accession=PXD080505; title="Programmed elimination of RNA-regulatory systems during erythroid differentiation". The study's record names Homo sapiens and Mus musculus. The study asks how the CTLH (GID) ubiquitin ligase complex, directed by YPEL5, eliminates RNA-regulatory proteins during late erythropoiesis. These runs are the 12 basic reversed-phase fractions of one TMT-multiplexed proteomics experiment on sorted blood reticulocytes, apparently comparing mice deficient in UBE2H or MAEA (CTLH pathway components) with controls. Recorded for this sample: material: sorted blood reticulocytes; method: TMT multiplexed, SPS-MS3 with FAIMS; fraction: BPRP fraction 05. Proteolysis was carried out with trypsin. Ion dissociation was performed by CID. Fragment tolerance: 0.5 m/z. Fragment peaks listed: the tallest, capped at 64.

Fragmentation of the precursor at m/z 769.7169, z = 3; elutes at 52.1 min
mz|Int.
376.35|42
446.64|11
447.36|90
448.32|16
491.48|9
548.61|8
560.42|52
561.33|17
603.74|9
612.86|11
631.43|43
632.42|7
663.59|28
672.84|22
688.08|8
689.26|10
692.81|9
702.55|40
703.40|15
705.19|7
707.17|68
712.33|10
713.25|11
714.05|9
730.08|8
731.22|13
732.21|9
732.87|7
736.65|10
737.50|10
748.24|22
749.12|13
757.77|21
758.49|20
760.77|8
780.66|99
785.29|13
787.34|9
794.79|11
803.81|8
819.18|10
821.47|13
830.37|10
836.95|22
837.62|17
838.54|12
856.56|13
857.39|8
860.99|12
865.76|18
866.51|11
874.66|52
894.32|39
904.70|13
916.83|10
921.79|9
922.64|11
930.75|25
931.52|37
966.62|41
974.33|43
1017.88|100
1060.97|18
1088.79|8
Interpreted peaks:
mz,ion
376.35,y1
447.36,y2
560.42,y3
631.43,y4
702.55,y5
491.48,y8++
612.86,y10++
663.59,y11++
707.17,y12++
780.66,y13++
836.95,y14++
894.32,y15++
974.33,y16++
1017.88,y17++
1060.97,y18++
803.81,b14++
874.66,b16++
966.62,b18++
448.32,y2 isotope
561.33,y3 isotope
632.42,y4 isotope
703.40,y5 isotope
Possible sequences:
- WSSC(+57.02)NIFSTQDHAAAAIAK(+229.16) (confidence 0.99)
Formula: C98[13C]4H156N27[15N]O31S
Calculated monoisotopic mass: 2306.1317 Da
Intensity explained: 62%
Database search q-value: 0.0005
Order not fixed by the main ion series: Q10-D11, H12-A14